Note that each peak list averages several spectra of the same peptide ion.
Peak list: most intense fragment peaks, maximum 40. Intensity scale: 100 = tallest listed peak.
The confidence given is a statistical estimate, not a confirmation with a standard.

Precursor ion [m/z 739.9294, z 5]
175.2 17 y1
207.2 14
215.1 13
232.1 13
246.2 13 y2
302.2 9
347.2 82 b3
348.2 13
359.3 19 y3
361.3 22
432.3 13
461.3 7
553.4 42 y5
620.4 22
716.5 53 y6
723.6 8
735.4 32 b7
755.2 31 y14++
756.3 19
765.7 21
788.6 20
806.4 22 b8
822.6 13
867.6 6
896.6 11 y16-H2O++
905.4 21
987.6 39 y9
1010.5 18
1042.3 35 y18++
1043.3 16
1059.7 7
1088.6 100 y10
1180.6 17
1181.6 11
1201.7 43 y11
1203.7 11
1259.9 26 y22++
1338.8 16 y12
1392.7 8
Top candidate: C[Carbamidomethyl]GEPGAYAC[Carbamidomethyl]PDPSNHWSWDGIHLTEAAYGHIAR
Confidence: 99%
Alternative assignments: -
Molecular formula: C162H227N47O50S2
Theoretical neutral mass: 3694.6106 Da
Cleavages seen: 15 of 32
Order not shown by the fragments: C1-E3, P4-Y7, C9-D11, P12-H15, W16-D19, G20-I21, E25-A27, G29-H30

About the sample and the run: organism=Zea mays. Fragmentation = HCD. Low-resolution MS/MS; allow 0.5 m/z on fragment masses.